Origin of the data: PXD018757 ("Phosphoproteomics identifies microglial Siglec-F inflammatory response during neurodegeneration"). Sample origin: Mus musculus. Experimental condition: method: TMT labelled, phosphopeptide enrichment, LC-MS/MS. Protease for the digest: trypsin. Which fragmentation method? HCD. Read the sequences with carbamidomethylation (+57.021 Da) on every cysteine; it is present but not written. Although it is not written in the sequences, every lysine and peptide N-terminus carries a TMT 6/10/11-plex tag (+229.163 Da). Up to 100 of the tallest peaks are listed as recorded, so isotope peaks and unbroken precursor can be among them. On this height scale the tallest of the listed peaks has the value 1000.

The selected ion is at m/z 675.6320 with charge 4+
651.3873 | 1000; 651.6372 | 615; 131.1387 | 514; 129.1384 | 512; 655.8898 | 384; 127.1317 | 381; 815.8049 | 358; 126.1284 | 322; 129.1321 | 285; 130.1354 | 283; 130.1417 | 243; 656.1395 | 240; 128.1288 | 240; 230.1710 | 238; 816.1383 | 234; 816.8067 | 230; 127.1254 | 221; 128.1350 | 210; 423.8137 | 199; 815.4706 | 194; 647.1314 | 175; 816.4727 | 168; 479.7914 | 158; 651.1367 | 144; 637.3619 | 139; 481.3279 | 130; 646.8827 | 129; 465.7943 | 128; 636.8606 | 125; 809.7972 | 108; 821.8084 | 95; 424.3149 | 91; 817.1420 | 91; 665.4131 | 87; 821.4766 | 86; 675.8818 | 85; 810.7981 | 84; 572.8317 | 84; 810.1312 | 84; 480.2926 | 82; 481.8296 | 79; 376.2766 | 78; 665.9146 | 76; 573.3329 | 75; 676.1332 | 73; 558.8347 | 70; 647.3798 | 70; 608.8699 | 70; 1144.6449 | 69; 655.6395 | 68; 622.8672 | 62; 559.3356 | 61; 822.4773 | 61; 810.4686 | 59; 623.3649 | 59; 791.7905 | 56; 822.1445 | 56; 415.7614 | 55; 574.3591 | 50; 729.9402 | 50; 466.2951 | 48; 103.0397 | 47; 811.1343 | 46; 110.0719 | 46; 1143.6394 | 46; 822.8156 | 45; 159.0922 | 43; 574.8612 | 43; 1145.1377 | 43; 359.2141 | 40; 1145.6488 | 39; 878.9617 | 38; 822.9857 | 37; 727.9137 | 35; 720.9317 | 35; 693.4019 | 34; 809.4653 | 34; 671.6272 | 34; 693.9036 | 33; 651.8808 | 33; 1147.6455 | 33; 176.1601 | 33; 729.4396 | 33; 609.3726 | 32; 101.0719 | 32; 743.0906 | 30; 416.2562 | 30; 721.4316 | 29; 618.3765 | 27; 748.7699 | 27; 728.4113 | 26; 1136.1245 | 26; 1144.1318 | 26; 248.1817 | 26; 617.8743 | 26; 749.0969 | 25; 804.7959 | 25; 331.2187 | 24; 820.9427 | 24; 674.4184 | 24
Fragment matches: 376.2766 -> y(1) | 423.8137 -> y(3)^2 | 481.3279 -> y(4)^2 | 574.3591 -> y(6)^2 | 359.2141 -> b(1) | 415.7614 -> b(3)^2 | 479.7914 -> b(4)^2 | 1144.6449 -> b(5) | 572.8317 -> b(5)^2 | 636.8606 -> b(6)^2 | 693.4019 -> b(7)^2 | 608.8699 -> y(7)-H3PO4^2 | 665.4131 -> y(8)-H3PO4^2 | 729.4396 -> y(9)-H3PO4^2 | 727.9137 -> b(8)-H3PO4^2 | 820.9427 -> b(10)-H3PO4^2 | 331.2187 -> a(1) | 651.1367 -> precursor-H3PO4^4 | 101.0719 -> imm Q | 159.0922 -> imm W | 230.1710 -> whole tag | 126.1284 -> reporter | 127.1254 -> reporter | 127.1317 -> reporter | 128.1288 -> reporter | 128.1350 -> reporter | 129.1321 -> reporter | 129.1384 -> reporter | 130.1354 -> reporter | 130.1417 -> reporter | 131.1387 -> reporter | 424.3149 -> y(3)^2 M+1 | 480.2926 -> b(4)^2 M+1 | 481.8296 -> y(4)^2 M+1 | 573.3329 -> b(5)^2 M+1 | 574.8612 -> y(6)^2 M+1 | 609.3726 -> y(7)-H3PO4^2 M+1 | 637.3619 -> b(6)^2 M+1 | 665.9146 -> y(8)-H3PO4^2 M+1 | 693.9036 -> b(7)^2 M+1 | 728.4113 -> b(8)-H3PO4^2 M+1 | 729.9402 -> y(9)-H3PO4^2 M+1 | 1145.6488 -> b(5) M+1
Proposed sequence: EKNQWQLS(ph)ADDLKK
ID confidence: 0.99
Competing matches: -
Chemical formula: C106[13C]16H200N25[15N]4O36P
Theoretical neutral mass: 2698.4867 Da
Bond coverage: 10 of 13
From protein: 2',3'-cyclic-nucleotide 3'-phosphodiesterase (Cnp, P16330)
Protein positions: 162-175
Residues whose order the peaks leave open: K2-N3, A9-D10, L12-K13